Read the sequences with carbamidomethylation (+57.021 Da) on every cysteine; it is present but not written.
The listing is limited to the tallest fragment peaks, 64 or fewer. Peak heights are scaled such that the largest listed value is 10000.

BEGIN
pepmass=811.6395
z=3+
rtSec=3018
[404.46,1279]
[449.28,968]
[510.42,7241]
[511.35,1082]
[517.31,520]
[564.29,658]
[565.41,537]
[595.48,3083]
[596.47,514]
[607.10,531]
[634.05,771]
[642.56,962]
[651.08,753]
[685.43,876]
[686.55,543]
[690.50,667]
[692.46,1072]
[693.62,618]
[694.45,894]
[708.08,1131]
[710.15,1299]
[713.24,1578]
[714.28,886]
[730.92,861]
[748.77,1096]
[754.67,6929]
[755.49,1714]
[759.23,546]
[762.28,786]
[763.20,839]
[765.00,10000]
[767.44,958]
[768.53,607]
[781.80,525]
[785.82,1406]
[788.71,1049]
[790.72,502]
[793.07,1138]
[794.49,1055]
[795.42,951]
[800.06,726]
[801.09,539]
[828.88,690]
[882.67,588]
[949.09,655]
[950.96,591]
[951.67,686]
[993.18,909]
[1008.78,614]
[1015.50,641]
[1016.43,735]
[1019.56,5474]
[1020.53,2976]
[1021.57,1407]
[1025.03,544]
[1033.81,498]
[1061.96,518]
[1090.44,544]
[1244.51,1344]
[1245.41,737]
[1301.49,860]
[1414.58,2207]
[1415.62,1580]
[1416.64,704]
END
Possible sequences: unidentified
Precursor neutral mass: 2431.897 Da

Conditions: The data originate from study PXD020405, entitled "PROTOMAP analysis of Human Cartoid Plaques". The sample under study is from Homo sapiens. Sample details: material: carotid atherosclerotic plaque tissue; clinical group: carotid atherosclerosis; method: SDS-PAGE in-gel tryptic digest, label-free LC-MS/MS; fraction: gel band 3. Peptides were generated by digestion with trypsin. Fragmentation used: CID. The fragment scans are low resolution (about ±0.5 m/z).